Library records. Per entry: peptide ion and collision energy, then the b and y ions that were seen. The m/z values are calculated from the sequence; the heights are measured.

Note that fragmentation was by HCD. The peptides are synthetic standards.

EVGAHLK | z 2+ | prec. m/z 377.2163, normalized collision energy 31
147.113 18 y1
229.118 3 b2
234.650 4 y4++
260.197 17 y2
263.161 31 y5++
312.695 6 y6++
397.256 25 y3
468.293 8 y4
494.236 1 b5
525.314 100 y5
607.320 4 b6
624.383 5 y6

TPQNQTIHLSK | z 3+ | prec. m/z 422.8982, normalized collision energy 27
147.113 22 y1
199.108 40 b2
234.145 44 y2
242.648 45 y4++
299.190 10 y5++
327.166 6 b3
347.229 50 y3
349.713 9 y6++
413.743 9 y7++
441.209 9 b4
460.733 19 b8++
470.764 37 y8++
484.288 100 y4
534.793 37 y9++
560.791 6 b10++
569.268 23 b5
583.320 97 y10++
597.372 27 y5
670.315 13 b6
698.420 26 y6
783.400 3 b7
826.478 6 y7
920.458 1 b8
940.521 14 y8
1068.580 2 y9

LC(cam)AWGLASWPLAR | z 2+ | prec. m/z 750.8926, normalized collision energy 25
175.119 16 y1
274.122 54 b2
345.159 62 b3
456.293 62 y4
531.238 16 b4
588.260 17 b5
642.372 30 y5
694.351 7 y12++
701.344 20 b6
729.404 58 y6
772.381 17 b7
800.441 78 y7
859.413 5 b8
913.525 26 y8
970.547 100 y9
1045.492 5 b9
1156.626 50 y10
1227.663 53 y11

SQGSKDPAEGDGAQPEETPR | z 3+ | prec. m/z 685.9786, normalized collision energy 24
175.119 1 y1
216.098 12 b2
272.172 5 y2
273.119 2 b3
360.151 1 b4
364.682 34 y6++
373.219 6 y3
428.712 4 y7++
450.707 3 b9++
464.230 1 y8++
479.217 1 b10++
488.246 1 b5
492.741 1 y9++
502.262 3 y4
536.731 4 b11++
565.241 17 b12++
578.765 3 y11++
600.760 16 b13++
603.273 4 b6
631.305 3 y5
643.286 1 y12++
664.789 20 b14++
713.316 1 b15++
727.331 2 y14++
728.357 100 y6
771.363 6 b8
842.358 1 b17++
856.416 14 y7
892.408 1 y17++
892.882 1 b18++
900.406 8 b9
920.919 9 y18++
927.453 2 y8
957.427 2 b10
984.474 3 y9
1072.454 5 b11
1099.501 1 y10
1129.476 3 b12
1156.523 2 y11
1200.513 10 b13
1328.571 8 b14

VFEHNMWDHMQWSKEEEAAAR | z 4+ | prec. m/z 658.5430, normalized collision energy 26
175.119 4 y1
247.144 34 b2
317.193 9 y3
376.187 7 b3
388.230 35 y4
495.746 9 y9++
513.246 8 b4
517.273 34 y5
524.912 36 y13+++
588.786 22 y10++
598.751 22 b9++
625.281 8 y15+++
646.315 40 y6
652.815 20 y11++
662.619 10 b15+++
664.271 17 b10++
705.633 8 b16+++
706.976 35 y17+++
718.335 49 y12++
728.300 10 b11++
752.662 99 y18+++
775.358 34 y7
795.676 100 y19+++
796.005 100 b19+++
844.378 10 y14++
844.699 35 y20+++
864.856 9 b13++
928.903 9 b14++
1059.435 20 b8
1059.960 9 y17++

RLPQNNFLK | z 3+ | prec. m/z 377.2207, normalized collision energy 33
147.113 51 y1
204.136 3 y3++
260.197 22 y2
261.158 2 y4++
270.192 100 b2
367.245 4 b3
407.265 10 y3
495.304 16 b4
521.308 6 y4
609.347 5 b5
635.351 9 y5
723.390 3 b6

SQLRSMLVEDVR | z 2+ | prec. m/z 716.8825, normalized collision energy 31
175.119 8 y1
216.098 5 b2
274.187 100 y2
389.214 3 y3
485.283 2 b4
518.257 1 y4
580.292 2 b10++
609.337 1 y10++
617.325 1 y5
703.356 1 b6
730.409 1 y6
816.440 2 b7
861.450 2 y7
915.508 2 b8
948.482 4 y8
1044.551 4 b9
1159.578 73 b10
1258.646 3 b11

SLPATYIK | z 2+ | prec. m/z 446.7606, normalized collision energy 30
147.113 31 y1
201.123 19 b2
260.197 12 y2
346.703 100 y6++
423.260 7 y3
524.308 19 y4
595.345 24 y5
692.398 57 y6
746.408 8 b7

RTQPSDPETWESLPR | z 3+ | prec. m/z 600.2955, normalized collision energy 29
175.119 10 y1
272.172 19 y2
385.256 11 y3
386.215 27 b3
391.693 10 b7++
394.208 6 y6++
444.732 4 y7++
456.215 3 b8++
472.288 57 y4
506.738 9 b9++
557.780 12 y9++
570.299 10 b5
601.330 74 y5
664.299 2 b11++
685.326 100 b6
782.379 7 b7
787.410 43 y6
888.457 34 y7
911.422 31 b8
1012.469 23 b9
1017.500 5 y8
1114.553 4 y9
1198.549 3 b10

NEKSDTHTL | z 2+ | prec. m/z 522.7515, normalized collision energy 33
132.102 100 y1
233.150 32 y2
244.093 26 b2
370.208 12 y3
372.188 11 b3
401.209 20 y7++
406.680 30 b7++
457.204 33 b8++
465.730 15 y8++
471.256 26 y4
574.247 19 b5
586.283 11 y5
673.315 61 y6
675.294 24 b6
801.410 68 y7
812.353 22 b7
930.453 13 y8

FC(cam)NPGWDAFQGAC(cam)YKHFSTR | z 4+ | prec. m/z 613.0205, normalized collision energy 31
175.119 6 y1
276.167 2 y2
308.106 28 b2
324.167 6 y5++
363.199 13 y3
388.214 2 y6++
390.522 1 y9+++
409.529 2 y10+++
422.149 22 b3
452.216 3 y11+++
469.746 3 y7++
501.238 6 y12+++
510.267 22 y4
519.202 1 b4
549.761 13 y8++
576.224 23 b5
585.280 11 y9++
613.790 100 y10++
647.326 42 y5
676.644 25 y17+++
677.820 31 y11++
714.659 1 y18+++
751.354 46 y12++
775.421 14 y6
786.872 23 y13++
844.386 27 y14++
877.330 11 b7
937.426 7 y15++
938.484 11 y7
948.367 16 b8
965.936 7 y16++
1014.463 3 y17++
1095.435 1 b9
1098.515 6 y8
1169.552 2 y9
1226.573 9 y10

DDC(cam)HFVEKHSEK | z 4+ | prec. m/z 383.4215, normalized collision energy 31
147.113 87 y1
182.097 8 y3++
231.061 19 b2
250.627 85 y4++
276.155 13 y2
314.674 24 y5++
335.178 7 y8+++
363.187 95 y3
379.196 40 y6++
380.865 37 y9+++
428.730 31 y7++
434.208 73 y10+++
472.551 26 y11+++
500.246 100 y4
502.264 47 y8++
570.793 26 y9++
628.341 33 y5
757.384 30 y6
856.452 10 y7
1003.521 9 y8